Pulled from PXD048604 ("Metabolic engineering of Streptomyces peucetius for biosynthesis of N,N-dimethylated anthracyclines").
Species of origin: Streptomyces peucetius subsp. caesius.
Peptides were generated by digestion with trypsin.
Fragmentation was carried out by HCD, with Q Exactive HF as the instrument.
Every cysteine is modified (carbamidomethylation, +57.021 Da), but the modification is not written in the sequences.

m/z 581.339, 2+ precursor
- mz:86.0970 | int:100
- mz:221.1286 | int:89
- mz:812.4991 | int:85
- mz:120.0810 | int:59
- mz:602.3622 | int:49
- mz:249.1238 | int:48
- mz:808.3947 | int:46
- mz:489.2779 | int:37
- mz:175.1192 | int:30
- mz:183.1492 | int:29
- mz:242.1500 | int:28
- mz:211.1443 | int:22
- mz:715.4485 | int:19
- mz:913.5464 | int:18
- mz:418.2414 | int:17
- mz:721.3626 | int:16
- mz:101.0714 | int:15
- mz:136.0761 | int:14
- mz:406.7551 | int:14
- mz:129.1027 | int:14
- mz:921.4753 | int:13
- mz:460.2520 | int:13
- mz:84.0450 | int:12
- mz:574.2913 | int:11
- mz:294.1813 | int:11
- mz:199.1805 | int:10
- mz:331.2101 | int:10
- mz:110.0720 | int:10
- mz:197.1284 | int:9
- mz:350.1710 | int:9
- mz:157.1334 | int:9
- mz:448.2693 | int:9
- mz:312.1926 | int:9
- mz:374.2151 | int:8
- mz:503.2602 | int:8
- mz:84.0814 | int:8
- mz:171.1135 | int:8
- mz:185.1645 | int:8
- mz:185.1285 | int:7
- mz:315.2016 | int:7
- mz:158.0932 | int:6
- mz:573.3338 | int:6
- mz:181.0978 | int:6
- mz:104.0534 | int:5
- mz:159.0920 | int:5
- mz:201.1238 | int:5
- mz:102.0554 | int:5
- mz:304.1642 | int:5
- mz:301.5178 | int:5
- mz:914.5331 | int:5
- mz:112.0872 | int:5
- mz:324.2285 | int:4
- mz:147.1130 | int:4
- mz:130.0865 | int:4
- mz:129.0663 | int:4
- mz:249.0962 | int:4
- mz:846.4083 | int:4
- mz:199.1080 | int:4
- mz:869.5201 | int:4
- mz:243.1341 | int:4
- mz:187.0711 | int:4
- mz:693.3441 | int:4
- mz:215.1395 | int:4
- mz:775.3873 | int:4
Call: TFTPIIAGVSR
Confidence in the match: 99%
PTMs: none | Intensity explained: 71% | Backbone bonds with an ion: 7 of 10 | Protein: VTT domain-containing protein (OGH68_20375, A0ABY6I9B7) | Protein's organism: Streptomyces peucetius | Observed mass: 1160.663 Da | Order taken from the database: T1-F2, G8-S10
Ions assigned: 175.1192 y_1; 418.2414 y_4; 489.2779 y_5; 602.3622 y_6; 715.4485 y_7; 812.4991 y_8; 406.7551 y_8(2+); 913.5464 y_9; 249.1238 b_2; 350.1710 b_3; 158.0932 y_1-NH3; 448.2693 y_9-H2O(2+); 221.1286 a_2; 101.0714 internal AG-CO; 129.0663 internal AG; 157.1334 internal IA-CO; 171.1135 internal TP-CO; 181.0978 internal TP-H2O; 183.1492 internal PI-CO; 185.1285 internal IA; 199.1080 internal TP; 211.1443 internal PI; 242.1500 internal IAG; 294.1813 internal TPI-H2O; 312.1926 internal TPI; 324.2285 internal PII; 86.0970 imm(L/I); 112.0872 imm(R-NH3); 120.0810 imm(F)